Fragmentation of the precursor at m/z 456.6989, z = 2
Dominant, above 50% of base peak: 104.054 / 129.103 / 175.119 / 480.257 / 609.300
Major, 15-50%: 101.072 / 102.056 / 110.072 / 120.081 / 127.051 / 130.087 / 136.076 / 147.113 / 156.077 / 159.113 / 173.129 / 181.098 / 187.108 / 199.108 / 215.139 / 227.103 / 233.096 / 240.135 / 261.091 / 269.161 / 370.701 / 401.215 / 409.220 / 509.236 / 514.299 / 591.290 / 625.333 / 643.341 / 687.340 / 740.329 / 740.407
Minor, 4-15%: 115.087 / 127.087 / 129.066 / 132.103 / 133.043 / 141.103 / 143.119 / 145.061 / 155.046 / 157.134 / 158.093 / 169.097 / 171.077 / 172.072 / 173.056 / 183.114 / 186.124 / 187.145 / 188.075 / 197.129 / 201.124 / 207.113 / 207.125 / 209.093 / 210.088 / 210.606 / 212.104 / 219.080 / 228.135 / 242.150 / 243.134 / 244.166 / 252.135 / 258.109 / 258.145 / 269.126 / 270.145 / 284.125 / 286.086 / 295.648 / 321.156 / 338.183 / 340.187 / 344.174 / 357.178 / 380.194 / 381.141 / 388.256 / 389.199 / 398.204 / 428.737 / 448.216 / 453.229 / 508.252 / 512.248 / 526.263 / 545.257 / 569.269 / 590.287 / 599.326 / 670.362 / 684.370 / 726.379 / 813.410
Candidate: GDMEAAYR, confident
Formula: C37H57N11O14S
Calculated mass: 911.3807 Da
Bonds covered: 6 of 7
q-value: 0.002
Peaks accounted for: {"imm(E)": 102.06, "imm(M)": 104.05, "imm(Y)": 136.08, "a2+": 145.06, "b2-H2O+": 155.05, "y1-NH3+": 158.09, "b2+": 173.06, "y1+": 175.12, "b3-H2O+": 286.09, "y2-NH3+": 321.16, "y2+": 338.18, "y3+": 409.22, "y4+": 480.26, "y5-H2O+": 591.29, "y5+": 609.30}

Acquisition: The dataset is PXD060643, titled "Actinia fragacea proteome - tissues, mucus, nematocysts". The sample derives from Actinia fragacea. The proteins had been digested by trypsin. Setup: Q Exactive HF, HCD.